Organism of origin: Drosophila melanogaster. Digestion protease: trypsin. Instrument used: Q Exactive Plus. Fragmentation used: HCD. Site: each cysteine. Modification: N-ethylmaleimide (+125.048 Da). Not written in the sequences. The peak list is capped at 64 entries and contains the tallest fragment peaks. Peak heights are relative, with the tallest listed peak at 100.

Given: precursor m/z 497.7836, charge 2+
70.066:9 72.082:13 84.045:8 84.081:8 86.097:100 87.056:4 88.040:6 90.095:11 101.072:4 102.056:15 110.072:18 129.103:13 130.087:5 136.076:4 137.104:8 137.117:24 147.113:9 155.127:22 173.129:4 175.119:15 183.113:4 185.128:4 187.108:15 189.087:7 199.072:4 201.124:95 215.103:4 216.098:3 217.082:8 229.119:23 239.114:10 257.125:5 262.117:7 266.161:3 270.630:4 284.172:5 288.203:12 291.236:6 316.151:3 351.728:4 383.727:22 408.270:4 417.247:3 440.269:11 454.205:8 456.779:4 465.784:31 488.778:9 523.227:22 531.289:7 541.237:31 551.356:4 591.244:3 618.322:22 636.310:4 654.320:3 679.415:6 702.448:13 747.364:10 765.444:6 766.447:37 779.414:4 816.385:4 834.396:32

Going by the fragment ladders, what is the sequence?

The precursor has m/z 497.7836 and charge 2+, which gives a neutral mass of 993.553 Da.

The y series goes from the C-terminus, and its starting value is water plus a proton (19.018):
y1 155.127: +136.109 = K(+8.01)
y2 291.236: +136.109 = K(+8.01)
y4 551.356: +260.120 = perhaps L/I + M(+15.99), or P + Y (order unknown)
y5 679.415: +128.059 = Q
y6 766.447: +87.032 = S
Gap between the last y ion and the whole peptide (MH+): 228.11 = perhaps D + L/I, or E + V, or M + P (order unknown)

From a start of one proton (1.007), the b ions read from the N-terminal end:
b2 229.119: +228.112 = perhaps D + L/I, or E + V, or M + P (order unknown)
b3 316.151: +87.032 = S
b5 591.244: +275.093 = perhaps M(+15.99) + Q (order unknown)
Whole peptide (MH+, less water) minus the last b ion: 385.31 = a gap that this step does not resolve

Across the two ladders, b 591.244 to the complement of y 551.356: 147.03 = M(+15.99)
Across the two ladders, b 591.244 to the complement of y 291.236: 113.09 = L/I

These steps get as far as {228.112}SQM[Oxidation]LK[Label:13C(6)15N(2)]K[Label:13C(6)15N(2)], leaving the gaps open. Any L could be I.

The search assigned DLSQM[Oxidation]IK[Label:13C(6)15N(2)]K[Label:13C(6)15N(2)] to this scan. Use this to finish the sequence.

- DL: calculated 228.111, observed 228.112
Whole peptide: calculated 993.550 Da, measured 993.553.

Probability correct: 0.99
Assignments: 86.097 -> L/I immonium; 201.124 -> a2; 766.447 -> y6; 465.784 -> p-64^2; 137.117 -> y1-18; 229.119 -> b2; 155.127 -> y1; 383.727 -> y6^2; 702.448 -> y6-64; 440.269 -> y7^2; 488.778 -> p-18^2; 84.045 -> Q-17 immonium; 88.040 -> a1; 291.236 -> y2; 679.415 -> y5; 408.270 -> y7-64^2; 551.356 -> y4; 351.728 -> y6-64^2; 101.072 -> Q immonium; 216.098 -> internal SQ; 591.244 -> b5; 316.151 -> b3